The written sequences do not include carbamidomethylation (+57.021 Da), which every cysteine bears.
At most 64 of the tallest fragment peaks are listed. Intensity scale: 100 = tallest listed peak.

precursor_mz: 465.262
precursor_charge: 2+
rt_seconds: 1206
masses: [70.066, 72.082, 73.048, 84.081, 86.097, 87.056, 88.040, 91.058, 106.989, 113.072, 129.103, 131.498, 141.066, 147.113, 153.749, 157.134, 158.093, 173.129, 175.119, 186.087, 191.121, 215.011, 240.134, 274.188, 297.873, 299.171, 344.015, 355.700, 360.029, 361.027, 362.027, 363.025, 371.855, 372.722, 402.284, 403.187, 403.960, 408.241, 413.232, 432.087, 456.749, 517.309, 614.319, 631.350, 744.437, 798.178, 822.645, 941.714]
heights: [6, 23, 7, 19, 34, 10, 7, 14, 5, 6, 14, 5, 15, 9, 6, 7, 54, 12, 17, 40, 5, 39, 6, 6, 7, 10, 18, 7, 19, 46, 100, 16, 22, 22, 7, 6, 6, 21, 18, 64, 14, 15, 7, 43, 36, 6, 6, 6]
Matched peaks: {"Imm-V": 72.08, "Imm-K-17": 84.08, "Imm-L/I": 86.10, "a1": 87.06, "Imm-D": 88.04, "a2": 158.09, "y1": 175.12, "b2": 186.09, "y2": 274.19, "b3": 299.17, "y6^2+": 372.72, "y3": 402.28, "y7^2+": 408.24, "prec-17^2+": 456.75, "y4": 517.31, "y5": 631.35, "y6": 744.44}
Top hit: NALNDKVR (prob. 99%)
Modified residues: none; Matched intensity: 43%; Bond coverage: 7 of 7; Measured neutral mass: 928.509 Da; Residues whose order the peaks leave open: none

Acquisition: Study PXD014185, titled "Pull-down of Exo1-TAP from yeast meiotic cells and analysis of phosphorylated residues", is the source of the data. The origin of the sample is Saccharomyces cerevisiae. Experimental condition: strain: VBD2070; material: meiotic cells; genotype: ndt80 deletion, Exo1-TAP, inducible CDC5; treatment: CDC5 induction; time: 8 h 15 min in meiosis (1 h 15 min after CDC5 induction); medium: sporulation medium; extract: Exo1-TAP pull-down, excised gel band. For digestion, trypsin was used. Acquired on Q Exactive HF-X with HCD.